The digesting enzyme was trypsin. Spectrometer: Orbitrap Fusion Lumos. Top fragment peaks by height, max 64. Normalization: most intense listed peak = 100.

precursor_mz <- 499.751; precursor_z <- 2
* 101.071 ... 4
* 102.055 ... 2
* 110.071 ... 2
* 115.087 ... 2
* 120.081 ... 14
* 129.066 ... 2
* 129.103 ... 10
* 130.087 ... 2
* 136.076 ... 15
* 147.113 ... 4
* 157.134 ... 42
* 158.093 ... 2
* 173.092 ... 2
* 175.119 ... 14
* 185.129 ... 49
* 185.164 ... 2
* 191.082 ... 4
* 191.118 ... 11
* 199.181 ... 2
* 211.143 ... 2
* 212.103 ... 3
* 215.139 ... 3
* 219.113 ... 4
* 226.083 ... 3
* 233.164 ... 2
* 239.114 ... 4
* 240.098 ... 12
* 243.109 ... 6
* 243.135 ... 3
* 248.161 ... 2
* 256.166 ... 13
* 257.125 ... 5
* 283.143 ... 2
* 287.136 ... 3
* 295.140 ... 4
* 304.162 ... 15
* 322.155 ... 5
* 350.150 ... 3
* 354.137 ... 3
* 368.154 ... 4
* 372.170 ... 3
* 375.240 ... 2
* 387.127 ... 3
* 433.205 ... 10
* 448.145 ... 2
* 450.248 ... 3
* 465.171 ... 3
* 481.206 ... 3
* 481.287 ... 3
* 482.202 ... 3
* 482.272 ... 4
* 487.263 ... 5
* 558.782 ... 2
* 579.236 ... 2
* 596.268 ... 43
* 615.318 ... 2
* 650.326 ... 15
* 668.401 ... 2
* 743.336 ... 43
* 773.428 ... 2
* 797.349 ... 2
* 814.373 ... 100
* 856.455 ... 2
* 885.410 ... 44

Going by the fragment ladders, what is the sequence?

Converting the precursor at m/z 499.751 (2+) to neutral mass gives 997.487 Da.

Series: y; read from: C-terminus; start: water plus a proton (19.018):
y1 175.119: +156.101 = R
y2 304.162: +129.043 = E
y3 433.205: +129.043 = E
y4 596.268: +163.063 = Y
y5 743.336: +147.068 = F
y6 814.373: +71.037 = A
y7 885.410: +71.037 = A
End of the y ladder to MH+: 113.08 = L/I

We read the b series from the N-terminus, starting from a proton (1.007):
b2 185.129: +184.122 = a gap consistent with A + L/I
b3 256.166: +71.037 = A

Answer: the peptide is LAAFYEER, with calculated mass 997.487 Da. The masses do not tell L from I, so that choice is not read from the ladders.

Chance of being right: 0.99
Ions assigned: 175.119 y1; 304.162 y2; 433.205 y3; 596.268 y4; 743.336 y5; 372.170 y5^2; 814.373 y6; 885.410 y7; 185.129 b2; 256.166 b3; 158.093 y1-NH3; 287.136 y2-NH3; 579.236 y4-NH3; 797.349 y6-NH3; 157.134 a2; 191.118 int. AF-CO; 219.113 int. AF; 102.055 Imm-E; 120.081 Imm-F; 136.076 Imm-Y